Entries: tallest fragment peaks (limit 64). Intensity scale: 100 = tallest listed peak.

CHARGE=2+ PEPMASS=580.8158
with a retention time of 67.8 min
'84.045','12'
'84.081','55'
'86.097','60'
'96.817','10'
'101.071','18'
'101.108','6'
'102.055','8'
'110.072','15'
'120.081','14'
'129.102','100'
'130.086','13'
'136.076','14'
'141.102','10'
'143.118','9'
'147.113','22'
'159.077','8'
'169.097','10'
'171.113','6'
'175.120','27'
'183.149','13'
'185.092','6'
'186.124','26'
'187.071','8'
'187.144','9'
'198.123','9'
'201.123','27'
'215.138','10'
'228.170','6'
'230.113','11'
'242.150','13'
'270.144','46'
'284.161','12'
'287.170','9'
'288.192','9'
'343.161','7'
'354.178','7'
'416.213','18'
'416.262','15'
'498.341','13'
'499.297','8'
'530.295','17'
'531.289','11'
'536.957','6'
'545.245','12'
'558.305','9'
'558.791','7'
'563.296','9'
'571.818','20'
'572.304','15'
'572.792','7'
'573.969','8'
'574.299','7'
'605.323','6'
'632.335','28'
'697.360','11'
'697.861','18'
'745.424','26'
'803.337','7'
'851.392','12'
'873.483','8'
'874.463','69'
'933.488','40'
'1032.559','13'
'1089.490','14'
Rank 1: TK[+57.0215]EITDALGR, about even, 60%; else [+57.0215]-TKEITDALGR, less likely, 15%
Measured neutral mass: 1159.617 Da
Fragment matches (top candidate):
84.045,E-H2O immonium
86.097,L/I immonium
102.055,E immonium
175.120,y1
242.150,int ALG
270.144,b2-NH3
287.170,b2
416.213,b3
416.262,y4
530.295,y9++
531.289,y5
571.818,precursor-H2O++
572.304,precursor-NH3++
632.335,y6
745.424,y7
874.463,y8

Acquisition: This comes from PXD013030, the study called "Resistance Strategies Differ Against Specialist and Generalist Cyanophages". Recorded for this sample: organism: Synechococcus; treatment: cyanophage infection. The proteins were cleaved with trypsin. Instrument: Q Exactive; fragmentation: HCD.